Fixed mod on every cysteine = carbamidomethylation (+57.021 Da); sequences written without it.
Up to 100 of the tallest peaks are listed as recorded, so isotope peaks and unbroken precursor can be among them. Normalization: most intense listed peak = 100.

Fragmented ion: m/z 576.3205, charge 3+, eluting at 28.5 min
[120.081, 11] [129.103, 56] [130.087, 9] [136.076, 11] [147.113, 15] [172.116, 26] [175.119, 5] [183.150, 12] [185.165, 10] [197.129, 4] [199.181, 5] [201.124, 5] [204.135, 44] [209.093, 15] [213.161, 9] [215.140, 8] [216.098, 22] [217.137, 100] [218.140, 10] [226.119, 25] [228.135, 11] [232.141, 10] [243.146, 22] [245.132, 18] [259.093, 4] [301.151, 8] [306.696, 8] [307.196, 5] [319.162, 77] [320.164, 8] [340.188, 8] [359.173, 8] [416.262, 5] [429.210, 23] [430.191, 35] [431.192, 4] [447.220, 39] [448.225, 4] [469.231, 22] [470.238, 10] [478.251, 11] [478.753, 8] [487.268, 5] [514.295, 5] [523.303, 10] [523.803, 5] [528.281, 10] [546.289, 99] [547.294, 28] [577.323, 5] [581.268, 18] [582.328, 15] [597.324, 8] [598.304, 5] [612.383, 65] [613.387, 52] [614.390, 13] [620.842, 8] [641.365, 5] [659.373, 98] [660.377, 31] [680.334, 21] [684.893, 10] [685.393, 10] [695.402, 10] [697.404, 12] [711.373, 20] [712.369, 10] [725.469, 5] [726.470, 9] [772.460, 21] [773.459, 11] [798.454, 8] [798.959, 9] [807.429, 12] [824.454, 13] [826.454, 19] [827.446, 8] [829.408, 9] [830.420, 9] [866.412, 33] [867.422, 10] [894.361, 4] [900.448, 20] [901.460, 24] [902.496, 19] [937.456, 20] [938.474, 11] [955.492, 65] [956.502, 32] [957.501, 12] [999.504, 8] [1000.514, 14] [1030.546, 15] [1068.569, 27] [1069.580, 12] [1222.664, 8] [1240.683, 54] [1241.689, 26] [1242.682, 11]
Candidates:
- MLNKPIEEIIVQN(+0.98)GK, 99%
Modified residues: deamidation on N13
Chemical formula: C76H131N19O24S
Matched intensity: 66%
Cleavages seen: 13 of 14
Protein match: Rab GDP dissociation inhibitor beta (GDI2, P50395)
Location: 250-264
Measured neutral mass: 1725.940 Da
Order not fixed by the main ion series: P5-I6
Ions assigned:
- y1, 147.113
- y2, 204.135
- y3, 319.162
- y4, 447.220
- y5, 546.289
- y6, 659.373
- y7, 772.460
- y9, 1030.546
- y11, 1240.683
- y11^2+, 620.842
- y12^2+, 684.893
- y14^2+, 798.454
- b2, 245.132
- b3, 359.173
- b4, 487.268
- b6, 697.404
- b7, 826.454
- b8, 955.492
- b8^2+, 478.251
- b9, 1068.569
- y1-H2O, 129.103
- y1-NH3, 130.087
- y3-H2O, 301.151
- y4-H2O, 429.210
- y4-NH3, 430.191
- y11-H2O, 1222.664
- b8-NH3, 938.474
- b10-H2O^2+, 582.328
- a2, 217.137
- int(IV-CO), 185.165
- int(IV), 213.161
- int(LN), 228.135
- int(NK), 243.146
- int(EE), 259.093
- int(PIE), 340.188
- int(PIEE), 469.231
- int(PIEEII), 695.402
- a2 isotope, 218.140
- y3 isotope, 320.164
- y4-NH3 isotope, 431.192
- y4 isotope, 448.225
- int(PIEE) isotope, 470.238
- b8^2+ isotope, 478.753
- y5 isotope, 547.294
- y6 isotope, 660.377
- y12^2+ isotope, 685.393
- y7 isotope, 773.459
- y14^2+ isotope, 798.959
- b8 isotope, 956.502
- b8 2nd isotope, 957.501
- b9 isotope, 1069.580
- y11 isotope, 1241.689
- y11 2nd isotope, 1242.682

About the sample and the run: In terms of species, the sample is from Homo sapiens. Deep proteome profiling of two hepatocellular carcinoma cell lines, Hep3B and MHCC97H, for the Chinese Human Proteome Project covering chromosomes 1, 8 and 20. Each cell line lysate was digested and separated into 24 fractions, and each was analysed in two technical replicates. The sample: run type: fraction series; strain: Hep3B; material: cells; health: hepatocellular carcinoma; method: Q Exactive, data-dependent LC-MS/MS; fraction: fraction 7. These are HCD spectra.